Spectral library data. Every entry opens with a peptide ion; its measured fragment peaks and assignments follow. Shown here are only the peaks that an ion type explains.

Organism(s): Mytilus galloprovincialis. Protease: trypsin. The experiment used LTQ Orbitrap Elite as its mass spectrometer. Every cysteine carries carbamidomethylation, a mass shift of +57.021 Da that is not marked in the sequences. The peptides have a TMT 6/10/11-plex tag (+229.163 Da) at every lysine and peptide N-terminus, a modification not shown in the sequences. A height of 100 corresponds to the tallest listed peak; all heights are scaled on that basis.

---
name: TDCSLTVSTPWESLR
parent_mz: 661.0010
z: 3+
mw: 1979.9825
peakList:
  - [175.119, 29, "y1"]
  - [230.171, 85, "whole tag"]
  - [446.245, 39, "b2"]
  - [578.281, 18, "a3"]
  - [606.276, 36, "b3"]
  - [665.314, 57, "a4"]
  - [675.299, 28, "b4-H2O"]
  - [690.356, 36, "y5"]
  - [693.308, 100, "b4"]
  - [778.398, 35, "a5"]
  - [787.408, 58, "y6"]
  - [806.392, 21, "b5"]
  - [888.456, 12, "y7"]
  - [889.425, 31, "b6-H2O"]
  - [907.435, 14, "b6"]
  - [975.493, 36, "y8"]
Reliability: secure

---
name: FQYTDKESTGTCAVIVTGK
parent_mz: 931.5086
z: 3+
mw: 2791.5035
peakList:
  - [230.170, 100, "whole tag"]
  - [349.244, 10, "a1"]
  - [376.275, 8, "y1"]
  - [377.239, 22, "b1"]
  - [433.297, 24, "y2"]
  - [477.299, 5, "a2"]
  - [505.297, 24, "b2"]
  - [534.344, 46, "y3"]
  - [633.414, 43, "y4"]
  - [640.371, 9, "a3"]
  - [668.362, 11, "b3"]
  - [746.498, 28, "y5"]
  - [769.410, 6, "b4"]
  - [779.905, 5, "b9++"]
  - [845.570, 7, "y6"]
  - [858.945, 7, "b11++"]
  - [884.436, 29, "b5"]
  - [938.965, 6, "b12++"]
  - [974.477, 6, "b13++"]
  - [1848.919, 22, "a12"]
  - [1876.899, 8, "b12"]
  - [1947.946, 20, "b13"]
  - [2047.000, 9, "b14"]
Reliability: secure

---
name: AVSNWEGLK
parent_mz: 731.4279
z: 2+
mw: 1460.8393
peakList:
  - [159.092, 9, "immonium W"]
  - [230.170, 100, "whole tag"]
  - [273.212, 34, "a1"]
  - [301.207, 52, "b1"]
  - [372.280, 13, "a2"]
  - [376.276, 26, "y1"]
  - [400.276, 22, "b2"]
  - [487.308, 21, "b3"]
  - [489.359, 9, "y2"]
  - [546.381, 31, "y3"]
  - [573.356, 9, "a4"]
  - [601.351, 31, "b4"]
  - [675.423, 16, "y4"]
  - [759.434, 12, "a5"]
  - [787.425, 9, "b5"]
  - [861.499, 5, "y5"]
  - [916.471, 12, "b6"]
  - [973.498, 8, "b7"]
  - [1062.581, 7, "y7"]
  - [1161.642, 7, "y8"]
Reliability: secure

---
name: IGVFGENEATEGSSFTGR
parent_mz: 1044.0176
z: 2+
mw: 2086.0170
peakList:
  - [120.081, 12, "immonium F"]
  - [158.093, 6, "y1-NH3"]
  - [175.119, 15, "y1"]
  - [215.114, 6, "y2-NH3"]
  - [230.170, 100, "whole tag"]
  - [232.141, 6, "y2"]
  - [244.092, 6, "internal-EN"]
  - [315.259, 32, "a1"]
  - [316.162, 7, "y3-NH3"]
  - [343.254, 19, "b1"]
  - [400.276, 44, "b2"]
  - [471.348, 27, "a3"]
  - [499.344, 30, "b3"]
  - [618.418, 6, "a4"]
  - [646.412, 13, "b4"]
  - [703.434, 7, "b5"]
  - [711.342, 25, "y7"]
  - [804.483, 7, "a6"]
  - [832.475, 14, "b6"]
  - [840.383, 6, "y8"]
  - [946.515, 8, "b7"]
  - [1012.474, 11, "y10"]
  - [1075.561, 9, "b8"]
  - [1141.503, 5, "y11"]
  - [1255.546, 7, "y12"]
  - [1441.616, 8, "y14"]
  - [1588.685, 20, "y15"]
  - [1744.770, 12, "y17"]
Reliability: secure